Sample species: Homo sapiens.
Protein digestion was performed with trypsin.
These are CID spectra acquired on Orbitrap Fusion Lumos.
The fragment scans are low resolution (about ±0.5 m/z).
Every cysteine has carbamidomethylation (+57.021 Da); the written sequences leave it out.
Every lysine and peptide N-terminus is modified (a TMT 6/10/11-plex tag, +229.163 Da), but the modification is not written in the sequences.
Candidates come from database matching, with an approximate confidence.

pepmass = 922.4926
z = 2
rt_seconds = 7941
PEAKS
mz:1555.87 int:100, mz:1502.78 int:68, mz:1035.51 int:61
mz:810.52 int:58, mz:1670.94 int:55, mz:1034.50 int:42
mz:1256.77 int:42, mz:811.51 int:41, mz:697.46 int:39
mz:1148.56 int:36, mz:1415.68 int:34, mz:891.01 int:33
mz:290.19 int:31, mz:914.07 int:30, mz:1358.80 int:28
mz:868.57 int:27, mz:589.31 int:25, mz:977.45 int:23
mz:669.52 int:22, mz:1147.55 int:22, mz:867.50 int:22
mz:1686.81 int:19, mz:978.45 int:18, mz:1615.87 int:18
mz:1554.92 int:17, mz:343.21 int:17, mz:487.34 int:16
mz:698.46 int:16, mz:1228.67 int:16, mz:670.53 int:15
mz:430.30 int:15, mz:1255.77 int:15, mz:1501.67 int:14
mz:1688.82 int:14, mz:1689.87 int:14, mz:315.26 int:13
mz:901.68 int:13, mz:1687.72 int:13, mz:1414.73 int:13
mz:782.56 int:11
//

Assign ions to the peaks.
y2 (290.19), a1 (315.26), b1 (343.21), b2 (430.30), b3 (487.34), y5 (589.31), a5 (669.52), b5 (697.46), b5 isotope (698.46), a6 (782.56), b6 (810.52), b7 (867.50), y9 (977.45), y9 isotope (978.45), y10 (1034.50), y11 (1147.55), b11 (1255.77), y14 (1414.73), y15 (1501.67), b14 (1554.92)

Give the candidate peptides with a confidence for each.
1) LSGPILGPGSFPSDDR - confident

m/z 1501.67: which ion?
At m/z 1501.67: y15, corresponding to the last 15 residues (SGPILGPGSFPSDDR), charge 1+.

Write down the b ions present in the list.
b1, b2, b3, b5, b6, b7, b11 and b14.